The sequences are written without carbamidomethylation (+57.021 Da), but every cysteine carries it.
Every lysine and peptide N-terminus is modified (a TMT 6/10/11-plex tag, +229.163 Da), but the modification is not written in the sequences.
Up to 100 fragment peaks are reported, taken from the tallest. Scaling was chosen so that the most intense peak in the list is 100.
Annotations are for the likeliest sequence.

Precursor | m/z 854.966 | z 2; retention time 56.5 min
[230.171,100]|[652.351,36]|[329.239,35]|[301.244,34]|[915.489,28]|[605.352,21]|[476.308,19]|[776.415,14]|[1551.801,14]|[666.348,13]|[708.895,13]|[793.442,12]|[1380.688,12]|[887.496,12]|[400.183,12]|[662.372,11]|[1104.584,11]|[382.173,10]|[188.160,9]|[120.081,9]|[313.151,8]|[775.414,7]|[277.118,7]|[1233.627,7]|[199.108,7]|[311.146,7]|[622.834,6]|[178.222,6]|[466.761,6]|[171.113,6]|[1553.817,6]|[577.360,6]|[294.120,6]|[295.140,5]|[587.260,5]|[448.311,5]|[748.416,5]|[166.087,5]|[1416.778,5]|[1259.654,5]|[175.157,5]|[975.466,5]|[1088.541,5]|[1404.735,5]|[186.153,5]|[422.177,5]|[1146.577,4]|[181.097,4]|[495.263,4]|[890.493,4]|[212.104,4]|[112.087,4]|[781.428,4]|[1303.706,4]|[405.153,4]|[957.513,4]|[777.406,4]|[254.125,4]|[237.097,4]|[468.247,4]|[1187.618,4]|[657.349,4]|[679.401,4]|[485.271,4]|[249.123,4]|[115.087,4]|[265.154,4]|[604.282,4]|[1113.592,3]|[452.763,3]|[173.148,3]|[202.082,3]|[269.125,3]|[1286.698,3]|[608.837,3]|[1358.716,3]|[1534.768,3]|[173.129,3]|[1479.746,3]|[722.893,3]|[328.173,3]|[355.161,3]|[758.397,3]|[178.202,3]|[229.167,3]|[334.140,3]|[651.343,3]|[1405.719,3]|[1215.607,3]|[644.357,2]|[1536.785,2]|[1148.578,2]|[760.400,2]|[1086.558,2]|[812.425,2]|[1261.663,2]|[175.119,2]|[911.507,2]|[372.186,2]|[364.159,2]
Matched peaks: 230.17 -> whole tag, 329.24 -> b1+, 301.24 -> a1+, 915.49 -> b6-NH3+, 605.35 -> b3+, 476.31 -> b2+, 776.42 -> b5+, 666.35 -> b10++, 1380.69 -> y12+, 400.18 -> internal PTNS, 662.37 -> b4+, 1104.58 -> y10+, 120.08 -> imm F, 313.15 -> internal PTN, 1233.63 -> y11+, 622.83 -> b9++, 466.76 -> b6++, 577.36 -> a3+, 295.14 -> internal PTN-H2O, 448.31 -> a2+, 748.42 -> a5+, 166.09 -> y1+, 112.09 -> imm R-NH3, 777.41 -> y7+, 657.35 -> b10-H2O++, 265.15 -> y2+, 1113.59 -> b8-NH3+, 722.89 -> b11++, 328.17 -> internal GNR, 758.40 -> b5-H2O+, 334.14 -> internal FEG, 1215.61 -> y11-H2O+, 644.36 -> b4-H2O+, 1086.56 -> y10-H2O+
Proposed peptide: VFEGNRPTNSIVF
Confidence in the match: very strong
Molecular formula: C75[13C]4H122N19[15N]O22
Monoisotopic mass: 1707.9147 Da
Matched intensity: 55%
Protein match: Glucose-6-phosphate isomerase (Gpi, P06745)
Protein positions: 467-479
Observed mass: 1707.917 Da
Cleavage: one end was not made by the enzyme

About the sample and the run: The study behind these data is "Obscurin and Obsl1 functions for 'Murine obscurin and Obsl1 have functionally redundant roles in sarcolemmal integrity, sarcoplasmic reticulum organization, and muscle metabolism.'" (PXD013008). Derived from Mus musculus. Sample conditions: run type: fraction series; material: soleus muscle. Digestion: trypsin. How were the spectra acquired? On LTQ Orbitrap Elite, using HCD.